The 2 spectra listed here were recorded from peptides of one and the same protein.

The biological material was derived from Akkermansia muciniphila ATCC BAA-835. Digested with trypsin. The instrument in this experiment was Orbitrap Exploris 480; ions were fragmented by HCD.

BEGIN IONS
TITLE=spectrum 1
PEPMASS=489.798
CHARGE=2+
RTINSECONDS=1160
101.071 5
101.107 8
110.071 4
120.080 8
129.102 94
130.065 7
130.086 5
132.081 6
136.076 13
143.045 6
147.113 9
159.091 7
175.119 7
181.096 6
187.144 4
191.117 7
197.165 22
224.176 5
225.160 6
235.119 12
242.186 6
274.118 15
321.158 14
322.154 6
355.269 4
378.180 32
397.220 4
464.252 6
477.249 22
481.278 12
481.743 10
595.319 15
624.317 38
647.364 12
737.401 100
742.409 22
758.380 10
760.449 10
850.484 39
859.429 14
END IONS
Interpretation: KILFVGC(+71.04)K (good, 90%)
Ions assigned:
* 101.107 = a(1)
* 120.080 = immonium F
* 129.102 = y(1)-H2O
* 130.086 = y(1)-NH3
* 147.113 = y(1)
* 224.176 = b(2)-H2O
* 225.160 = b(2)-NH3
* 242.186 = b(2)
* 321.158 = y(2)
* 355.269 = b(3)
* 378.180 = y(3)
* 477.249 = y(4)
* 481.278 = prec-NH3^2
* 624.317 = y(5)
* 737.401 = y(6)
* 850.484 = y(7)

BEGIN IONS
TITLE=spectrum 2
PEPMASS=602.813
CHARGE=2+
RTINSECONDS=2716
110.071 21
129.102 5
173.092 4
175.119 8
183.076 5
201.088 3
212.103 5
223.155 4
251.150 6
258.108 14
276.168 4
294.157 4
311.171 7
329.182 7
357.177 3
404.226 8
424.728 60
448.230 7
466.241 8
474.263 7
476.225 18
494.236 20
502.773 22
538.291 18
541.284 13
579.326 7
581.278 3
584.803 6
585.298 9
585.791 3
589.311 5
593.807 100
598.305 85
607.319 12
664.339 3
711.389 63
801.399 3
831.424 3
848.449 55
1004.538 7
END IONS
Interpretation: EAGVHLGHQTR (firm, 99%)
Ions assigned:
* 110.071 = immonium H
* 173.092 = a(2)
* 175.119 = y(1)
* 183.076 = b(2)-H2O
* 201.088 = b(2)
* 223.155 = internal-HL-CO
* 251.150 = internal-HL
* 258.108 = b(3)
* 276.168 = y(2)
* 294.157 = internal-GVH
* 329.182 = a(4)
* 357.177 = b(4)
* 404.226 = y(3)
* 424.728 = y(7)^2
* 466.241 = a(5)
* 474.263 = y(8)^2
* 476.225 = b(5)-H2O
* 494.236 = b(5)
* 502.773 = y(9)^2
* 538.291 = y(10)^2
* 541.284 = y(4)
* 579.326 = a(6)
* 581.278 = y(5)-NH3
* 589.311 = b(6)-H2O
* 593.807 = prec-H2O^2
* 598.305 = y(5)
* 607.319 = b(6)
* 664.339 = b(7)
* 711.389 = y(6)
* 801.399 = b(8)
* 831.424 = y(7)-NH3
* 848.449 = y(7)
* 1004.538 = y(9)

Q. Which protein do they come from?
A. Small ribosomal subunit protein uS2 (rpsB, B2UPX6).

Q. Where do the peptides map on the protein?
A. EAGVHLGHQTR (11-21), KILFVGCK (66-73).

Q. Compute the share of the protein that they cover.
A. 19 of 231 residues covered (8%).